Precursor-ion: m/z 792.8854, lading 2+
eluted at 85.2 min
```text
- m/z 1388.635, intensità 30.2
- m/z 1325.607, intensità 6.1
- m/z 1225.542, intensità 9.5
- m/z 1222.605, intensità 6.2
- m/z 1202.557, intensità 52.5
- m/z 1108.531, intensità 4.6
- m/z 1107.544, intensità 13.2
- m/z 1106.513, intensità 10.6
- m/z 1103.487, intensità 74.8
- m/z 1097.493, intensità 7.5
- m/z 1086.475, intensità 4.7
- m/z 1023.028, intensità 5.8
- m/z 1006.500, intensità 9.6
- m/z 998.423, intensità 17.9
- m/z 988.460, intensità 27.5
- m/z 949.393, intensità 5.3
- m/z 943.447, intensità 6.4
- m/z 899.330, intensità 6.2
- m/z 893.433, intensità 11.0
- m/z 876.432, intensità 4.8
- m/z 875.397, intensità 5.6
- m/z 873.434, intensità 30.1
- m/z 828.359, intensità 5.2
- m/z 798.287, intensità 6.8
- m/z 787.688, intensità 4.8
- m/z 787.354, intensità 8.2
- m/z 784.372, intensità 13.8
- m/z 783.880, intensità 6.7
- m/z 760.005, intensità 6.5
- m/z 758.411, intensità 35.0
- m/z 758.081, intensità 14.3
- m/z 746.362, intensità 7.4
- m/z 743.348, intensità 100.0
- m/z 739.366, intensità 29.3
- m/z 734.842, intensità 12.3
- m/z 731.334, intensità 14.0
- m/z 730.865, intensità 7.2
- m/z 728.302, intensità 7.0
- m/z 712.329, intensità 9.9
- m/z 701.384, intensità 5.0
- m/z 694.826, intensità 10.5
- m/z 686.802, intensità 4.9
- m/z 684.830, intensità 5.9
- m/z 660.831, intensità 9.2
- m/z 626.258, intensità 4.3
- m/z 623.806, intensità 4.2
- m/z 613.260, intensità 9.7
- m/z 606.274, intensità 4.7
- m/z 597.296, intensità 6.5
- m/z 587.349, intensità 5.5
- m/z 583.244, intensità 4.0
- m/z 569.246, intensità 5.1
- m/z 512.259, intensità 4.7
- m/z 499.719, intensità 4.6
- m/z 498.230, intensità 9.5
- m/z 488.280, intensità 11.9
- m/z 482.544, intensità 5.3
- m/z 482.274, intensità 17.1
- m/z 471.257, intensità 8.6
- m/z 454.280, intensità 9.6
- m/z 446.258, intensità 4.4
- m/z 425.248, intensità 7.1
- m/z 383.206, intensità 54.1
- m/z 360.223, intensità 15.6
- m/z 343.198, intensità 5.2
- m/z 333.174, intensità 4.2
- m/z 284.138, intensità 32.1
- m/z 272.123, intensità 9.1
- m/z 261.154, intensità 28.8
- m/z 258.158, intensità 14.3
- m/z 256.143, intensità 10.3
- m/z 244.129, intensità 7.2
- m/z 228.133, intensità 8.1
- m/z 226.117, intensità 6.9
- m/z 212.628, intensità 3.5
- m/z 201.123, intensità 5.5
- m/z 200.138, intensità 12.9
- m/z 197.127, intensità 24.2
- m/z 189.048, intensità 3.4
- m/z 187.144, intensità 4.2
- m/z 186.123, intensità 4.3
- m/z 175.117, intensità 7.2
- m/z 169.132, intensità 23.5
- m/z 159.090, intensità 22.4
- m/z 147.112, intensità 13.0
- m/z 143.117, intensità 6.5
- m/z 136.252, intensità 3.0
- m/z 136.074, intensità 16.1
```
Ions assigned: y1 147.112, y2 261.154, y3 360.223, y4 488.280, y5 587.349, y6 701.384, y7 758.411, y8 873.434, y9 988.460, y10 1103.487, y11 1202.557, y12 1388.635, y12²⁺ 694.826, y13²⁺ 743.348, b2 197.127, b3 383.206, b4 482.274, b5 597.296, b6 712.329, b9 998.423, b10 1097.493, b11 1225.542, y2-NH3 244.129, y3-NH3 343.198, y4-NH3 471.257, y10-NH3 1086.475, y13-NH3²⁺ 734.842, a2 169.132, a4 454.280, prec-H2O²⁺ 783.880, prec-NH3²⁺ 784.372, internal VQ-CO 200.138, internal VQ 228.133, internal PW-CO 256.143, internal PW 284.138, internal PWVD 498.230, internal PWVDD 613.260, imm W 159.090
First choice: VPWVDDN[+0.9840]GNVQVNK
Confidence: 99%
Runners-up: -
Mods: deamidation on N7
Calculated mass: 1583.7580 Da
Mass error: -1.1 ppm
Bonds covered: 13 of 13
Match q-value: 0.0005
Source protein: Glutamate dehydrogenase (CLOSTASPAR_00321, C0CTM3)
Residues: 63-76
Observed mass: 1583.756 Da
Residues whose order the peaks leave open: none

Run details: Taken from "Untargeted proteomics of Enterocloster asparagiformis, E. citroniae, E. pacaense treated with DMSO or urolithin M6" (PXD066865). Sample details: material: cell lysate; treatment: vehicle (DMSO); time: 4 h. Protease used: trypsin. Recorded on Orbitrap Fusion.